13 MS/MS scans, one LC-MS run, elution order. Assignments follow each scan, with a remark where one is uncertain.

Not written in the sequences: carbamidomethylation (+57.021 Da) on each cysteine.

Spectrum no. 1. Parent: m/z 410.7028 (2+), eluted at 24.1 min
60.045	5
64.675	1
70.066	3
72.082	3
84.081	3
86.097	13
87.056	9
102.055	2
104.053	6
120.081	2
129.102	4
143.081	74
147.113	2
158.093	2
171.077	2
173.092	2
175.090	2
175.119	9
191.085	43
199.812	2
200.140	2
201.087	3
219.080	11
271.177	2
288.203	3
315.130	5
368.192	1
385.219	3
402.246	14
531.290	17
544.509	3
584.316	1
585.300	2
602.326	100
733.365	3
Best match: SMAENLR - 0.99
Elemental formula: C32H57N11O12S; Cleavages seen: 6 of 6; Protein match: NAD(P)-dependent oxidoreductase (ykwC, A0A0B7GUF0); Location: 19-25; Residues whose order the peaks leave open: none
Matched peaks:
  602.326 y5
  191.085 a2
  531.290 y4
  402.246 y3
  86.097 Imm-L/I
  219.080 b2
  175.119 y1
  87.056 Imm-N
  104.053 Imm-M
  60.045 a1
  315.130 int. AEN
  288.203 y2
  385.219 y3-NH3
  201.087 int. AE
  733.365 y6
  271.177 y2-NH3
  585.300 y5-NH3
  158.093 y1-NH3
  173.092 int. AE-CO
  102.055 Imm-E
  584.316 y5-H2O

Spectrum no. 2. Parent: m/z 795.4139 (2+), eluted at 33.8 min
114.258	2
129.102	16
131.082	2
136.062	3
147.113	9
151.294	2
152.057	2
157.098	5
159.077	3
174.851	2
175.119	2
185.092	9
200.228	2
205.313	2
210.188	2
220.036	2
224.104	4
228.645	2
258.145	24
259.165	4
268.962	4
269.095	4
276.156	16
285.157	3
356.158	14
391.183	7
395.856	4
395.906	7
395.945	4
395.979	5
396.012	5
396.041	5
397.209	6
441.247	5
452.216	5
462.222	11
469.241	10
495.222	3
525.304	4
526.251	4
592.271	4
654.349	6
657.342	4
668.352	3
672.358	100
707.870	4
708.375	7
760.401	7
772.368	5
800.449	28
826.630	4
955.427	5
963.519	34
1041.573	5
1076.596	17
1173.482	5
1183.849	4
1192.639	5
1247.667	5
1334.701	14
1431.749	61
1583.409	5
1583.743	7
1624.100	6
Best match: unidentified

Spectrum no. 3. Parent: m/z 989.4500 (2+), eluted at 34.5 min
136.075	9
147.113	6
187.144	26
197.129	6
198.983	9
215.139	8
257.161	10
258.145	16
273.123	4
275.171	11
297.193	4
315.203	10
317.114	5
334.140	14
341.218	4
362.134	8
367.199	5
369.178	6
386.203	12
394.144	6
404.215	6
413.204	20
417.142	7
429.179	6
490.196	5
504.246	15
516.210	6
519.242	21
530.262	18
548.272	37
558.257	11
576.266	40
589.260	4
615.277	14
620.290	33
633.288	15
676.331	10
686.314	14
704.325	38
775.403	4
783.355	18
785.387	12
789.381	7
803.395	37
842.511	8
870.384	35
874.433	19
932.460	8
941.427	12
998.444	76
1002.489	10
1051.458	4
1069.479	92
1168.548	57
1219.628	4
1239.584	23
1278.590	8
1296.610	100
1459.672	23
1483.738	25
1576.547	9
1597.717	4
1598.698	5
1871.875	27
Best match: none found

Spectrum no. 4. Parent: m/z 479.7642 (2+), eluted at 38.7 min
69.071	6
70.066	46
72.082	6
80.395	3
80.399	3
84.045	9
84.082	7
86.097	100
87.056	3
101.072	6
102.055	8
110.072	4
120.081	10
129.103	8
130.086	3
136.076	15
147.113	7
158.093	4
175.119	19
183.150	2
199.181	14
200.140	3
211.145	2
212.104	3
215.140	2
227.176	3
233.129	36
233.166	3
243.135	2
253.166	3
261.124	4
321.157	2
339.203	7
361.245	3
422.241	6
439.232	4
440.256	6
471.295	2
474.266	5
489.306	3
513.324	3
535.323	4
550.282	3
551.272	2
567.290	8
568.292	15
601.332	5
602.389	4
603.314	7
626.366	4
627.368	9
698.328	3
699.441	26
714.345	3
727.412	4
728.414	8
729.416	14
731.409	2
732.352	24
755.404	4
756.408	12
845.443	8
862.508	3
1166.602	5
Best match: ILEEALDR - 0.80; LLEEAVER - 0.10
More than one sequence is compatible with the scan.
Matched peaks (top candidate):
  86.097 Imm-L/I
  732.352 y6
  175.119 y1
  199.181 a2
  84.045 Imm-E-H2O
  845.443 y7
  102.055 Imm-E
  603.314 y5
  474.266 y4
  158.093 y1-NH3
  714.345 y6-H2O
  227.176 b2

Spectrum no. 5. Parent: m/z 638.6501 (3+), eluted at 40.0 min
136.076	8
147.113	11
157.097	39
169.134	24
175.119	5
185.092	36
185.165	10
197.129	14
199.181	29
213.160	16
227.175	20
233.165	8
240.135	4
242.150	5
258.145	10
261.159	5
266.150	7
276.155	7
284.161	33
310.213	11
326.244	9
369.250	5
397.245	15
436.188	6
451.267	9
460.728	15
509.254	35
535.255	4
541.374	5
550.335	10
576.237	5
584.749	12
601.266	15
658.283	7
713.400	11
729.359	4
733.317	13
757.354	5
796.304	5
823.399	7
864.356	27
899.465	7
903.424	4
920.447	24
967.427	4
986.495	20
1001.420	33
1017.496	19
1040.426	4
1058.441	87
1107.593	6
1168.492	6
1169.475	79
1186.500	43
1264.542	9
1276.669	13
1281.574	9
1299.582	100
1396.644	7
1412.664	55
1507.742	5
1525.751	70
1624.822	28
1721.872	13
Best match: no reliable match

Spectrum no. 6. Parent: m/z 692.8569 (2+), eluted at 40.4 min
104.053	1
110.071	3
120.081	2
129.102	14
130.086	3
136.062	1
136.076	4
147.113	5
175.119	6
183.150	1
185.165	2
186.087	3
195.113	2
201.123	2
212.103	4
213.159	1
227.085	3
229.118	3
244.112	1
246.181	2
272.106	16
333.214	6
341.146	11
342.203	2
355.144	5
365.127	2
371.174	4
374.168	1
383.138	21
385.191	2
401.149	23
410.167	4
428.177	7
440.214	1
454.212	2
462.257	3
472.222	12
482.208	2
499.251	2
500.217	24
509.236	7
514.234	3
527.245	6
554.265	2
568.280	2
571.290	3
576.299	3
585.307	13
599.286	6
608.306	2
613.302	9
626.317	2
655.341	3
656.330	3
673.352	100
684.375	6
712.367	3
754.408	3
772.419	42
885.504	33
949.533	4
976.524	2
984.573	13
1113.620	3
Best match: unidentified

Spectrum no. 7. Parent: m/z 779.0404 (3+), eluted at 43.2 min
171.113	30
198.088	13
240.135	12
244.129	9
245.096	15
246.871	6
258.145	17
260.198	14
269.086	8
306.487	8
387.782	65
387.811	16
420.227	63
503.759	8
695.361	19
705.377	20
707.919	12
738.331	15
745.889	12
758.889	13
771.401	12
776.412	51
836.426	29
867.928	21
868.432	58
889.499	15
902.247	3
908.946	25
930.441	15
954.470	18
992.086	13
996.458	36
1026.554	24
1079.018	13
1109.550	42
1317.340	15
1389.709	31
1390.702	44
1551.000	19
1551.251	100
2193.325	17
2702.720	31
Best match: unidentified

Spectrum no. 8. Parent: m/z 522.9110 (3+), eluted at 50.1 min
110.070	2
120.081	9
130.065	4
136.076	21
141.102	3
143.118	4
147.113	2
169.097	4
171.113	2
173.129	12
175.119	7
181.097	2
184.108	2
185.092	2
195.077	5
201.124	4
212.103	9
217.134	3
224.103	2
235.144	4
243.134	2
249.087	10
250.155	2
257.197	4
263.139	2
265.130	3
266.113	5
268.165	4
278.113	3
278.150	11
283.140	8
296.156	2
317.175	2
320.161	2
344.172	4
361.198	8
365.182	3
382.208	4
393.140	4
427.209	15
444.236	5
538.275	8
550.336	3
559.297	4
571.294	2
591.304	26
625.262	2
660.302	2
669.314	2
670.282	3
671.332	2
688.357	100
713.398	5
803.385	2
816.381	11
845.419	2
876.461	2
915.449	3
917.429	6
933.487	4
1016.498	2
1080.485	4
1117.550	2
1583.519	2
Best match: no reliable match

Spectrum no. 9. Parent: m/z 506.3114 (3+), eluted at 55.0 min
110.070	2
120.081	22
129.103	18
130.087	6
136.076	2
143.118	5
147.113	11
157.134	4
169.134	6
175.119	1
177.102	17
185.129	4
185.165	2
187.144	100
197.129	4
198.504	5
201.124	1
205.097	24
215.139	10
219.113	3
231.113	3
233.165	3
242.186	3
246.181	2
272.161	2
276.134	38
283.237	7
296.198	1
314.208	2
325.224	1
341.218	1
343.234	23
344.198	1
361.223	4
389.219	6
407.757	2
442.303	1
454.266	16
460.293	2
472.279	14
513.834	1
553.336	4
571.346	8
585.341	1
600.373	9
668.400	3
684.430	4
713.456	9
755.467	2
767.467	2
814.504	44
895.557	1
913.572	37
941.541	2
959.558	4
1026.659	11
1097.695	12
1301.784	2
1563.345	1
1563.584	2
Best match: unknown
Some peaks fit a peptide that may have been co-isolated: TIGFALVTLKEPVK/3 at m/z 505.98, with y1 147.113, b2 215.139, y2 246.181, b3 272.161, y3 343.234, y4 472.279, y5 600.373, y6 713.456, y7 814.504, y8 913.572, y9 1026.659, y10 1097.695, y12 1301.784

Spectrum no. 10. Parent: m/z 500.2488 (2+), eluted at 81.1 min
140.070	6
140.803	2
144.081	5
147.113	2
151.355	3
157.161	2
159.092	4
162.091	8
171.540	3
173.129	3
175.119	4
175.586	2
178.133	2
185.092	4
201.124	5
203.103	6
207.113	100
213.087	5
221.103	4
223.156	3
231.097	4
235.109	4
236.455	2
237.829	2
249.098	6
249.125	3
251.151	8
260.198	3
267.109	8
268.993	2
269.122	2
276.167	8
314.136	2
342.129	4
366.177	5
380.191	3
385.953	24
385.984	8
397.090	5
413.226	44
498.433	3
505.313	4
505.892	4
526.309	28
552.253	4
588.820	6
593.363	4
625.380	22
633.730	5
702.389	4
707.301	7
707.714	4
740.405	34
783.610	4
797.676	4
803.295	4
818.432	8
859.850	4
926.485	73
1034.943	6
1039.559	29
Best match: unidentified
Some peaks fit a peptide that may have been co-isolated: SFETEVEHLWDVIHTR/4 at m/z 500.25, with y1 175.119, b2 235.109, y2 276.167, y3 413.226, y4 526.309, y5 625.380, y6 740.405, y7 926.485

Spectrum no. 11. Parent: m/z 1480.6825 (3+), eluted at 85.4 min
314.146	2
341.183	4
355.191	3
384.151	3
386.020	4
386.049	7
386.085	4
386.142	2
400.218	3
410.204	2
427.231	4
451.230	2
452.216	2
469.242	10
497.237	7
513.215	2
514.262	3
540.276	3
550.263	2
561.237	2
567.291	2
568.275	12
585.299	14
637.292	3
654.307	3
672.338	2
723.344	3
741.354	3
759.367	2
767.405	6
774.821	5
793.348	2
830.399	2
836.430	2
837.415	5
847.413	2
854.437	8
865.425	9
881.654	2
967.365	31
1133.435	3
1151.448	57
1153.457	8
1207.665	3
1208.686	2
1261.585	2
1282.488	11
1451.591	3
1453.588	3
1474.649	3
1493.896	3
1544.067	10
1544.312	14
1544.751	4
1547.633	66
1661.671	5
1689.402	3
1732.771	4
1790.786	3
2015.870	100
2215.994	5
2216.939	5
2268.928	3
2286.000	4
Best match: no confident match

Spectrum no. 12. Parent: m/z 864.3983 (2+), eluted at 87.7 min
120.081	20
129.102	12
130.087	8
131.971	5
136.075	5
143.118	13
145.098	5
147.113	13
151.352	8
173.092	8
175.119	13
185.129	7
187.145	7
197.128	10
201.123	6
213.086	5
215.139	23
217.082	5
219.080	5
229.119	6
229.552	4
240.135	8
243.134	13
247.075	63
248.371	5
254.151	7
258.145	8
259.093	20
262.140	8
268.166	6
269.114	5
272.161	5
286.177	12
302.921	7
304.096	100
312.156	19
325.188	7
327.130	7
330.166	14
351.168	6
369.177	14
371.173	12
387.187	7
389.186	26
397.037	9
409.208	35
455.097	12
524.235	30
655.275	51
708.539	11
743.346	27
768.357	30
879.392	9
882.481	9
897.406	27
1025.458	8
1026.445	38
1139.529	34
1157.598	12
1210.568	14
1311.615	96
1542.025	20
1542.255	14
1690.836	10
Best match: no peptide assigned

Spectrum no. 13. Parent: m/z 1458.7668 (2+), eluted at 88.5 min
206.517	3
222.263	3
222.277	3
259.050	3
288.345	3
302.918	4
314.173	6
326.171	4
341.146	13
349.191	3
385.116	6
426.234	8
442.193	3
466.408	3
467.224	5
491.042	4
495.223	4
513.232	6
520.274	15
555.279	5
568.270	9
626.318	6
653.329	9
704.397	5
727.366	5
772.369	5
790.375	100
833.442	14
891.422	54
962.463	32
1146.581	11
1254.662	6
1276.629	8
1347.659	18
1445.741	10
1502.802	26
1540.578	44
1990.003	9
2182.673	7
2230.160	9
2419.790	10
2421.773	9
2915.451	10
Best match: no peptide assigned

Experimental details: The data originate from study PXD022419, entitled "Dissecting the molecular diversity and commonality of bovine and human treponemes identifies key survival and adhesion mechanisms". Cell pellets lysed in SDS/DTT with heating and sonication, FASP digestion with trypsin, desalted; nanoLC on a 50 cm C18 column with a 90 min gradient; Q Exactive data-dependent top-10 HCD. Sample details: organism: Treponema phagedenis; material: cell pellet. Protein digestion was performed with trypsin. Instrument = Q Exactive.